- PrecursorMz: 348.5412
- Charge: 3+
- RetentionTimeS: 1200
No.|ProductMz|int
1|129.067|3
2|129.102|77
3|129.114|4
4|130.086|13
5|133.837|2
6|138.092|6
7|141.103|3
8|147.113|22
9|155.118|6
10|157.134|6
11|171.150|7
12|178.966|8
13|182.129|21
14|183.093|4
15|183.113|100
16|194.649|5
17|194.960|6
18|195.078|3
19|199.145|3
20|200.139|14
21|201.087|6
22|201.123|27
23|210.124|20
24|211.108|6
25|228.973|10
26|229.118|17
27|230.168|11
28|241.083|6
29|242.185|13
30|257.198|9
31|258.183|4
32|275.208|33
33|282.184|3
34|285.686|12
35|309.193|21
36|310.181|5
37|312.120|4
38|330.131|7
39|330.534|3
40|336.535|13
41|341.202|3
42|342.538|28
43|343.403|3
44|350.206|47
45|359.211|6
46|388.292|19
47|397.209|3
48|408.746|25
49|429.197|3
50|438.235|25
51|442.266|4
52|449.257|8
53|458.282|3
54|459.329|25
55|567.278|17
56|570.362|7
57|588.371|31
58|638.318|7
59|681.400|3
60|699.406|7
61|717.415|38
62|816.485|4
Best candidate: unassigned
Observed mass: 1042.602 Da

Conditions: Proteins were subjected to digestion with trypsin. For these measurements the instrument was Orbitrap Exploris 480 and fragmentation was done by HCD.